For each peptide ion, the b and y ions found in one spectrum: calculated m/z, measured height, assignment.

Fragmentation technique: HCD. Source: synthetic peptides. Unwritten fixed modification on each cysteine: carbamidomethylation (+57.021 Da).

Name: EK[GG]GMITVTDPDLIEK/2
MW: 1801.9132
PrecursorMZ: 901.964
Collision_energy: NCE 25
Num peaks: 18
147.113 8 y1+
276.155 14 y2+
372.188 28 b2+
389.239 13 y3+
429.209 19 b3+
673.334 19 b5+
714.403 72 y6+
764.390 27 b13++
829.430 27 y7+
837.443 19 y14++
873.450 27 b7+
930.478 49 y8+
1029.546 35 y9+
1089.525 20 b9+
1130.594 100 y10+
1243.678 58 y11+
1374.719 18 y12+
1431.740 62 y13+

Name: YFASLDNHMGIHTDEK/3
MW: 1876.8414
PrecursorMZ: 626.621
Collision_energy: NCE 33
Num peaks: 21
147.113 21 y1+
276.155 44 y2+
311.139 56 b2+
382.176 8 b3+
391.182 15 y3+
492.230 28 y4+
534.251 10 y9++
591.272 18 y10++
629.289 31 y5+
648.786 15 y11++
697.319 3 b6+
705.328 18 y12++
742.373 5 y6+
748.844 41 y13++
784.362 100 y14++
799.394 33 y7+
857.896 26 y15++
930.435 26 y8+
1067.494 8 y9+
1181.537 5 y10+
1296.564 5 y11+

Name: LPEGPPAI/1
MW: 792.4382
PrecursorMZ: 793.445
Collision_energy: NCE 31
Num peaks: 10
211.144 10 b2+
300.192 20 y3+
340.187 5 b3+
397.245 100 y4+
454.266 23 y5+
494.261 9 b5+
583.309 2 y6+
591.314 2 b6+
662.351 17 b7+
680.361 40 y7+

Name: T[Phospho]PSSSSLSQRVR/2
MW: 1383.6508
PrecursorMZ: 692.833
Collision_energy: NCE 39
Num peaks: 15
175.119 21 y1+
274.187 5 y2+
423.251 2 y7++
430.288 1 y3+
466.767 3 y8++
510.283 7 y9++
553.799 12 y10++
558.347 1 y4+
602.326 100 y11++
645.379 4 y5+
758.463 2 y6+
845.495 3 y7+
932.527 3 y8+
1019.559 5 y9+
1106.591 3 y10+

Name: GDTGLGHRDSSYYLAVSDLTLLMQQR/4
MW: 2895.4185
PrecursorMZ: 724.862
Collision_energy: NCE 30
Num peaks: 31
175.119 11 y1+
281.642 2 y4++
303.178 12 y2+
338.184 4 y5++
394.726 3 y6++
431.236 33 y3+
445.250 2 y7++
531.915 4 b15+++
542.244 2 b11++
562.277 100 y4+
564.937 2 b16+++
623.776 9 b12++
675.361 93 y5+
703.668 13 b20+++
705.308 37 b13++
761.850 57 b14++
788.445 42 y6+
797.368 99 b15++
846.902 36 b16++
889.492 36 y7+
947.932 55 b18++
996.449 2 b10+
1002.576 3 y8+
1004.474 13 b19++
1054.998 11 b20++
1111.540 2 b21++
1117.603 2 y9+
1204.635 4 y10+
1246.545 3 b12+
1409.608 3 b13+
1522.692 2 b14+

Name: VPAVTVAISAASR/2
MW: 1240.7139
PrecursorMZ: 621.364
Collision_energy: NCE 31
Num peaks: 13
197.128 25 b2+
268.166 63 b3+
367.234 11 b4+
468.282 12 b5+
491.257 19 y5+
571.830 37 y12++
604.341 26 y6+
675.378 60 y7+
774.447 43 y8+
875.495 100 y9+
974.563 21 y10+
1045.600 31 y11+
1142.653 10 y12+

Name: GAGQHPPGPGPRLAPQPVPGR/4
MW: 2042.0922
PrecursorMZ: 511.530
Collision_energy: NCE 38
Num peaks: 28
129.066 13 b2+
165.100 4 y3++
175.119 28 y1+
186.087 5 b3+
232.140 5 y2+
263.161 3 y5++
314.146 2 b4+
329.193 100 y3+
428.262 7 y4+
451.205 32 b5+
525.314 77 y5+
531.639 7 y16+++
548.258 2 b6+
555.284 5 b12++
594.354 5 y11++
611.826 8 b13++
622.865 5 y12++
647.344 83 b14++
671.391 8 y13++
695.871 9 b15++
699.902 7 y14++
702.332 6 b8+
748.428 21 y15++
750.426 3 y7+
759.900 20 b16++
796.955 48 y16++
821.463 1 y8+
865.484 4 y17++

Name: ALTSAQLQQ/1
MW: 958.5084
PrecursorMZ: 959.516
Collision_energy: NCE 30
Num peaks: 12
147.076 31 y1+
185.128 21 b2+
275.135 47 y2+
286.176 35 b3+
373.208 15 b4+
444.245 63 b5+
516.278 20 y4+
572.304 100 b6+
587.315 10 y5+
674.347 5 y6+
685.388 94 b7+
813.446 29 b8+

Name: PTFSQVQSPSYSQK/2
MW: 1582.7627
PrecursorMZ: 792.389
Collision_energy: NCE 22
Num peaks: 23
147.113 6 y1+
199.108 22 b2+
275.171 8 y2+
346.176 16 b3+
362.203 24 y3+
433.208 17 b4+
525.267 5 y4+
561.267 40 b5+
660.335 56 b6+
693.338 28 y12++
709.352 76 y6+
743.862 13 y13++
788.394 57 b7+
796.384 100 y7+
875.426 33 b8+
924.442 85 y8+
1023.511 67 y9+
1059.510 5 b10+
1222.574 16 b11+
1238.601 29 y11+
1309.606 4 b12+
1385.670 24 y12+
1437.664 5 b13+

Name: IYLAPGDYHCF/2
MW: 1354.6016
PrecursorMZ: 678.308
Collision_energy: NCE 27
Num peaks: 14
166.086 10 y1+
277.155 66 b2+
390.239 37 b3+
448.174 19 y7++
461.276 5 b4+
463.176 7 y3+
483.692 4 y8++
595.769 2 b10++
626.239 8 y4+
798.288 5 y6+
895.340 100 y7+
966.377 29 y8+
1079.462 23 y9+
1242.525 3 y10+

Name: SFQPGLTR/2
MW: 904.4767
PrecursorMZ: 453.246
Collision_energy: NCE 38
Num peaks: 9
175.119 49 y1+
235.108 10 b2+
272.166 7 y5++
276.167 10 y2+
363.166 1 b3+
389.251 3 y3+
446.272 19 y4+
543.325 100 y5+
671.383 14 y6+

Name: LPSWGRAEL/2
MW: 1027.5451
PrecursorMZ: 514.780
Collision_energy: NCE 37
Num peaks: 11
132.102 3 y1+
211.144 6 b2+
298.176 1 b3+
449.233 1 b8++
458.238 12 y8++
488.283 1 y4+
545.304 24 y5+
731.383 44 y6+
818.416 100 y7+
897.458 2 b8+
915.468 25 y8+

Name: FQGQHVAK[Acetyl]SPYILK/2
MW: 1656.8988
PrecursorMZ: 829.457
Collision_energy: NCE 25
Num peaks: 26
147.113 23 y1+
260.197 46 y2+
276.134 24 b2+
373.281 9 y3+
461.214 11 b4+
561.788 8 b10++
598.273 30 b5+
599.353 28 y10++
633.397 38 y5+
643.320 59 b11++
691.893 94 y12++
697.342 58 b6+
699.862 39 b12++
720.429 50 y6+
755.922 12 y13++
756.404 14 b13++
768.379 27 b7+
890.535 26 y7+
938.484 46 b8+
961.572 100 y8+
1025.516 42 b9+
1060.640 40 y9+
1197.699 51 y10+
1285.632 26 b11+
1382.779 13 y12+
1398.716 38 b12+